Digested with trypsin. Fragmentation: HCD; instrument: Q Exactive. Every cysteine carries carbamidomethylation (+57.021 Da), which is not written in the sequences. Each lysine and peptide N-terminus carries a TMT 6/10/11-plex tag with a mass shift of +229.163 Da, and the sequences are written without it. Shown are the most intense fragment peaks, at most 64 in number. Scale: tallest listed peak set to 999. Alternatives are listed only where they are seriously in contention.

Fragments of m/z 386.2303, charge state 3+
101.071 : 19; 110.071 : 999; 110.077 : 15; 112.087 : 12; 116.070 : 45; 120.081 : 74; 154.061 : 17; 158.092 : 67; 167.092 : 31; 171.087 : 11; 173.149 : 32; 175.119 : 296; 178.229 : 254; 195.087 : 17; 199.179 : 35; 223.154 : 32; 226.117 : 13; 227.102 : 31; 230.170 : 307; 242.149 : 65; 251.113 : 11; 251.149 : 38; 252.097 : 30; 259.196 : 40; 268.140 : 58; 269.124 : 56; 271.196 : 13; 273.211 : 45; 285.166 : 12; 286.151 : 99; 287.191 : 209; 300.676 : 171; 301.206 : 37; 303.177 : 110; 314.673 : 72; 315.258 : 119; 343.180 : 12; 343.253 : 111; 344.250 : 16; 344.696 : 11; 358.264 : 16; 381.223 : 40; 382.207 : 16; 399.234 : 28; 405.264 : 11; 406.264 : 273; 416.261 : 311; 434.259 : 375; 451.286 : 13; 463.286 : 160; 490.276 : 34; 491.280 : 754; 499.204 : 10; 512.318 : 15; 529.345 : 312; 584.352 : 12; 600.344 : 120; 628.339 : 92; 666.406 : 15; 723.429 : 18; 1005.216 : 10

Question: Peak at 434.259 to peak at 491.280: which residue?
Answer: The distance between the peaks is 57.021, which fits the residue mass of glycine (G), 57.021.

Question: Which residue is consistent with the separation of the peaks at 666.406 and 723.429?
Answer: It works out to 57.023, which fits glycine (G) (residue mass 57.021).

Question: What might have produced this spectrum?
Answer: GFGHLLQR
Confidence: very strong

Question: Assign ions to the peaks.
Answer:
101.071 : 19 [imm. Q]; 110.071 : 999 [imm. H]; 110.077 : 15 [?]; 112.087 : 12 [imm. R-NH3]; 116.070 : 45 [?]; 120.081 : 74 [imm. F]; 154.061 : 17 [?]; 158.092 : 67 [y1-NH3]; 167.092 : 31 [int. GH-CO]; 171.087 : 11 [?]; 173.149 : 32 [?]; 175.119 : 296 [y1]; 178.229 : 254 [?]; 195.087 : 17 [int. GH]; 199.179 : 35 [?]; 223.154 : 32 [int. HL-CO]; 226.117 : 13 [?]; 227.102 : 31 [?]; 230.170 : 307 [whole tag]; 242.149 : 65 [int. LQ]; 251.113 : 11 [?]; 251.149 : 38 [int. HL]; 252.097 : 30 [?]; 259.196 : 40 [a1]; 268.140 : 58 [?]; 269.124 : 56 [?]; 271.196 : 13 [?]; 273.211 : 45 [?]; 285.166 : 12 [y2-H2O]; 286.151 : 99 [y2-NH3]; 287.191 : 209 [b1]; 300.676 : 171 [?]; 301.206 : 37 [?]; 303.177 : 110 [y2]; 314.673 : 72 [b4++]; 315.258 : 119 [?]; 343.180 : 12 [?]; 343.253 : 111 [?]; 344.250 : 16 [?]; 344.696 : 11 [?]; 358.264 : 16 [?]; 381.223 : 40 [?]; 382.207 : 16 [?]; 399.234 : 28 [y3-NH3]; 405.264 : 11 [?]; 406.264 : 273 [a2]; 416.261 : 311 [y3]; 434.259 : 375 [b2]; 451.286 : 13 [?]; 463.286 : 160 [a3]; 490.276 : 34 [?]; 491.280 : 754 [b3]; 499.204 : 10 [?]; 512.318 : 15 [y4-NH3]; 529.345 : 312 [y4]; 584.352 : 12 [?]; 600.344 : 120 [a4]; 628.339 : 92 [b4]; 666.406 : 15 [y5]; 723.429 : 18 [y6]; 1005.216 : 10 [?]

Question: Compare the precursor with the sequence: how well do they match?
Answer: Using the theoretical m/z of 386.2311, one obtains an error of -2.2 ppm.

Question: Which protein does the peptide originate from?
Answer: Serine protease inhibitor A3K (Serpina3k, P05545), residues 114 to 121; number of other genes with the same peptide: 6.

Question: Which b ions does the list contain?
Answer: b1, b2, b3 and b4.

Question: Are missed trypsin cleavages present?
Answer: No.